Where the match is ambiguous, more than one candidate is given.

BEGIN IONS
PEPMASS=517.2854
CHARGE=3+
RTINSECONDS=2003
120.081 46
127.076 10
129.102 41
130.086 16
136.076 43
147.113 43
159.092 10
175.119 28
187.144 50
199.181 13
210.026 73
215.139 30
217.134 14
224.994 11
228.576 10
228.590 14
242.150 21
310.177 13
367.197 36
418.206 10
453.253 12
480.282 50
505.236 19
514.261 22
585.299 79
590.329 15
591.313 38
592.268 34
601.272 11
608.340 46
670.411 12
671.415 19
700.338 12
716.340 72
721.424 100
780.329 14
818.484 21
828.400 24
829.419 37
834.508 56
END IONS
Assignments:
ion	m/z
y1	147.113
y2	310.177
y3	367.197
y4	480.282
y5	608.340
y6	721.424
y7	834.508
b5	514.261
b6	585.299
b7	716.340
b8	829.419
y1-H2O	129.102
y1-NH3	130.086
y5-NH3	591.313
internal-LQ	242.150
imm. Y	136.076
Matches: {"KNAAEAMLLQLGYK": "confident"}
Chemical formula: C69H116N18O20S
Share of listed intensity explained: 58%
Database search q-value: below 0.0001
Taxon: Homo sapiens
Measured neutral mass: 1548.834 Da
Order taken from the database: K1-E5

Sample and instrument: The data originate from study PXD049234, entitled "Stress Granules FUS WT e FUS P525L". Organism of origin: Homo sapiens. The study characterises the protein content of stress granules in a neural human cell model carrying wild-type FUS or the ALS-linked FUS P525L mutant. Stress granules induced by arsenite were immunoprecipitated through GFP-tagged G3BP1, with beads-only controls, in triplicate. Conditions of this sample: material: stress granule immunoprecipitate; genotype: FUS P525L; treatment: anti-GFP pull-down (GFP-G3BP1); stress: sodium arsenite 0.5 mM. The sample was digested using trypsin. Mass spectrometer: Orbitrap Exploris 480. Fragmentation method: HCD.